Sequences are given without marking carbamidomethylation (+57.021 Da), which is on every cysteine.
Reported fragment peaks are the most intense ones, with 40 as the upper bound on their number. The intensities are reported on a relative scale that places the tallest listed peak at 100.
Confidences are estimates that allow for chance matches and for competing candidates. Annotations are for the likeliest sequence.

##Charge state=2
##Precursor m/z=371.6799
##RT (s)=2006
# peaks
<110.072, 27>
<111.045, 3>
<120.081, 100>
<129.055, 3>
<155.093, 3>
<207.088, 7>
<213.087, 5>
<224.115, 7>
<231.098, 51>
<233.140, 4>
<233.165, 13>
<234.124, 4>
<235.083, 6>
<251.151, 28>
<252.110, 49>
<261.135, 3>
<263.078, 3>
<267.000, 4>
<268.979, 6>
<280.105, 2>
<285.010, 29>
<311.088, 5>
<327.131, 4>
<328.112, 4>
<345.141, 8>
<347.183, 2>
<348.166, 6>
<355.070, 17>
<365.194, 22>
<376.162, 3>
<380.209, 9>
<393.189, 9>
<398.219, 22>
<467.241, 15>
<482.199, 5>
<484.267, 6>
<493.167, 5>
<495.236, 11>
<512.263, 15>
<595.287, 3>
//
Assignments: {"immonium F": 120.081, "y_2": 231.098, "HN internal": 252.110, "LH internal": 251.151, "immonium H": 110.072, "b_3": 398.219, "LHN internal": 365.194, "b_4": 512.263, "a_2": 233.165, "b_4-17": 495.236, "b_3-18": 380.209, "y_3": 345.141, "HN-28 internal": 224.115, "a_4": 484.267, "y_2-18": 213.087, "y_4": 482.199, "y_3-17": 328.112, "y_3-18": 327.131, "y_5": 595.287}
Peptide: FLHNPD
Certainty: probable, 95%
Competing matches: none
Modifications: none
Elemental formula: C34H47N9O10
Calculated monoisotopic mass: 741.3446 Da
Precursor mass error: +0.9 ppm
Bond coverage: 4 of 5
Taxon: Homo sapiens
Observed mass: 741.345 Da
Order not fixed by the main ion series: P5-D6

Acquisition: The sample was taken from Homo sapiens. Fragmentation = HCD.